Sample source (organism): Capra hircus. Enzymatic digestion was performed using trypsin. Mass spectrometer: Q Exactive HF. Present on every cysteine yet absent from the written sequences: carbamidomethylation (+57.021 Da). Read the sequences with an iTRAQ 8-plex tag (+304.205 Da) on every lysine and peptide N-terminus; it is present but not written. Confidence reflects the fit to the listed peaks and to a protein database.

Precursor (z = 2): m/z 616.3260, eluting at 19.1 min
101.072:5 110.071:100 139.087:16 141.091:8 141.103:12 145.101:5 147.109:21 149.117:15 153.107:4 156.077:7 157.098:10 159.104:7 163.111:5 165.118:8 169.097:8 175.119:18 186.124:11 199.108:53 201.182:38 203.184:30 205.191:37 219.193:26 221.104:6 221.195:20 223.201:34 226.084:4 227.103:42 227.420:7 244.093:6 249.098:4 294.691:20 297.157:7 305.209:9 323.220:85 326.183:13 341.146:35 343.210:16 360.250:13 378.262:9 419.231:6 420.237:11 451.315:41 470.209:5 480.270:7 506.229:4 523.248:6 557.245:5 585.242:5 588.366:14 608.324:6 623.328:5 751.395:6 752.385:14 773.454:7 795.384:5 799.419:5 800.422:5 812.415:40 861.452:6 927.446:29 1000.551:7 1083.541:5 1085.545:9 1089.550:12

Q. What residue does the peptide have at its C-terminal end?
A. Arginine, R.

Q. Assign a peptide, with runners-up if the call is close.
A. DGFQHPAR
Chance of being right: 95%

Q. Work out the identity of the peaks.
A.
175.12,y1
343.21,y3
480.27,y4
608.32,y5
812.42,y7
420.24,b1
752.39,b4
326.18,y3-NH3
795.38,y7-NH3
101.07,imm Q
110.07,imm H
305.21,whole tag

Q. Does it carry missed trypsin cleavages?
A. No.

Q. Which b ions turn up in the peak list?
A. b1 and b4.